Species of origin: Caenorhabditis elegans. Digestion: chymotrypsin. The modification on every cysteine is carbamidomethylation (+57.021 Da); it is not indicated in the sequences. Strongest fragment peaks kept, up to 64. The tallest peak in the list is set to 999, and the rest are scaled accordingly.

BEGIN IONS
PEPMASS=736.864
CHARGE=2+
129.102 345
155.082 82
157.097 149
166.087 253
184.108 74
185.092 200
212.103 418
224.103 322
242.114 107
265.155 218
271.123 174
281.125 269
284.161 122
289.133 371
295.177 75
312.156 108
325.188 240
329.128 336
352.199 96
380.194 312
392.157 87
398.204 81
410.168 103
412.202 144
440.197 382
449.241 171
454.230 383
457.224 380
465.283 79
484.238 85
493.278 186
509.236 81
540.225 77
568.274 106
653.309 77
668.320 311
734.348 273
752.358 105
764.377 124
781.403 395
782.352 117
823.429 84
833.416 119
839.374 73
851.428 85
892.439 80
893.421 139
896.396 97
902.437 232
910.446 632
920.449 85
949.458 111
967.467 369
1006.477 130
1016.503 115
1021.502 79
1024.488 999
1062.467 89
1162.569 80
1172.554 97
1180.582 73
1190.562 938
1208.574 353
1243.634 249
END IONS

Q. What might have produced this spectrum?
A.
* KCPAPNLEGGPSVF, probability 99%

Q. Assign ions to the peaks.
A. 166.087: y(1), 265.155: y(2), 449.241: y(4), 1016.503: y(10), 289.133: b(2), 457.224: b(4), 668.320: b(6), 781.403: b(7), 910.446: b(8), 967.467: b(9), 484.238: b(9)++, 1024.488: b(10), 1208.574: b(12), 271.123: b(2)-H2O, 440.197: b(4)-NH3, 764.377: b(7)-NH3, 892.439: b(8)-H2O, 893.421: b(8)-NH3, 949.458: b(9)-H2O, 1006.477: b(10)-H2O, 1190.562: b(12)-H2O, 1180.582: a(12), 155.082: internal-GP, 157.097: internal-PS-CO, 184.108: internal-PN-CO, 185.092: internal-PS, 212.103: internal-PN, 224.103: internal-GPS-H2O, 242.114: internal-GPS, 284.161: internal-PSV, 325.188: internal-PNL, 329.128: internal-CPA, 380.194: internal-PAPN, 454.230: internal-PNLE, 493.278: internal-PAPNL, 568.274: internal-PNLEGG

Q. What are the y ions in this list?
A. y1, y2, y4 and y10.

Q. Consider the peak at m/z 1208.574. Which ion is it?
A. m/z 1208.574 = b(12); the first 12 residues (KCPAPNLEGGPS), charge 1+.

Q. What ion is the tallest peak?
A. The ion b(10) accounts for m/z 1024.488: the first 10 residues (KCPAPNLEGG), charge 1+.